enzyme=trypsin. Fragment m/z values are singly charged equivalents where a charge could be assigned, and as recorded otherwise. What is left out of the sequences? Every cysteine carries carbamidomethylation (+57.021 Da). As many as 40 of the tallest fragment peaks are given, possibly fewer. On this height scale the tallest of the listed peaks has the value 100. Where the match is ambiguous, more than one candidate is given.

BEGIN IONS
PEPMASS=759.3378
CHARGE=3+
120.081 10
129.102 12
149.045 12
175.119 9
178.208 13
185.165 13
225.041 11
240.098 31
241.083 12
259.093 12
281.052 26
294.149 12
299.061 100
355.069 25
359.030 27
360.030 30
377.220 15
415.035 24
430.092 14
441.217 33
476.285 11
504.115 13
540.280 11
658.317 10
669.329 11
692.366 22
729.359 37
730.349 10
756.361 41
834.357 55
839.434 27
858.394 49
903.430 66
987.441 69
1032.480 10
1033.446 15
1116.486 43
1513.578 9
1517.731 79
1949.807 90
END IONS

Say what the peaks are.
| m/z | ion |
|---|---|
| 120.081 | F immonium |
| 129.102 | y1-H2O |
| 294.149 | y2 |
| 377.220 | y3-CH4SO |
| 441.217 | y3 |
| 476.285 | y4-CH4SO |
| 658.317 | b6 |
| 669.329 | y5 |
| 692.366 | y6-CH4SO |
| 729.359 | b7 |
| 756.361 | y6 |
| 839.434 | y7-CH4SO |
| 858.394 | b8 |
| 903.430 | y7 |
| 987.441 | b9 |
| 1032.480 | y8 |
| 1116.486 | b10 |

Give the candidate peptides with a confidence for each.
KAQNESAEEEQEFSEVFM[Oxidation]K - confident, 99%

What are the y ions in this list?
y2, y3, y5, y6, y7 and y8.

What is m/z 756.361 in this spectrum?
m/z 756.361 represents y6, namely the last 6 residues (SEVFMK), charge 1+.

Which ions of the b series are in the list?
b6, b7, b8, b9 and b10.